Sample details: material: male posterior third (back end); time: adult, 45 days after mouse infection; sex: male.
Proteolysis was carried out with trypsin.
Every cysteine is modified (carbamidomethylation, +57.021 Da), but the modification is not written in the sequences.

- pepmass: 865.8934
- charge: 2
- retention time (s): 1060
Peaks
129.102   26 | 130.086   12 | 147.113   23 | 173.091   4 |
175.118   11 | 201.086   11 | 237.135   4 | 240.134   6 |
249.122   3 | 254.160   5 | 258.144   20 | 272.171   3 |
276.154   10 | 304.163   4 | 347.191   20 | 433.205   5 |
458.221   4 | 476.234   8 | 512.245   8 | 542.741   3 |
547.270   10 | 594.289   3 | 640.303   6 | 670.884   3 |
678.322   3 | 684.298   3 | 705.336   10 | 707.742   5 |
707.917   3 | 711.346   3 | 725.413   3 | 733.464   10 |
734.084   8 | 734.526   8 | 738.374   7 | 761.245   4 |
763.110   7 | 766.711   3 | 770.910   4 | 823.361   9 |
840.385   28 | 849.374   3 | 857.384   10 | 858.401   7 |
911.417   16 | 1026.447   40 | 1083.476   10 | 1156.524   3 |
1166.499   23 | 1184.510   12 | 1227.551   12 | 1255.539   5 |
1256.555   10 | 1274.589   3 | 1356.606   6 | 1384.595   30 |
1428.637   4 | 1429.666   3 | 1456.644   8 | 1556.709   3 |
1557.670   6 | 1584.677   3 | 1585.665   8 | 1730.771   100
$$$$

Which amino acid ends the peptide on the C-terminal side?
Residue: lysine (K).

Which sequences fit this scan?
PREEQAEADGTAEAEK - 0.99

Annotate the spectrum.
p	1730.771
b9	1026.447
b13	1384.595
b7	840.385
y1-H2O	129.102
b11-H2O	1166.499
y1	147.113
y2-H2O	258.144
y3	347.191
b8	911.417
y1-NH3	130.086
b11	1184.510
a12	1227.551
internal AE	201.086
y7	705.336
p-NH3²⁺	857.384
y2	276.154
y5	547.270
b10	1083.476
b7-NH3	823.361
b4	512.245
y4	476.234
b5	640.303
a13	1356.606
b12	1255.539
b2	254.160
b2-NH3	237.135
internal TA	173.091
y4-H2O	458.221
b6	711.346
a11	1156.524
b15	1584.677
b13-NH3²⁺	684.298

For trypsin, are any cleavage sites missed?
1, located after R2.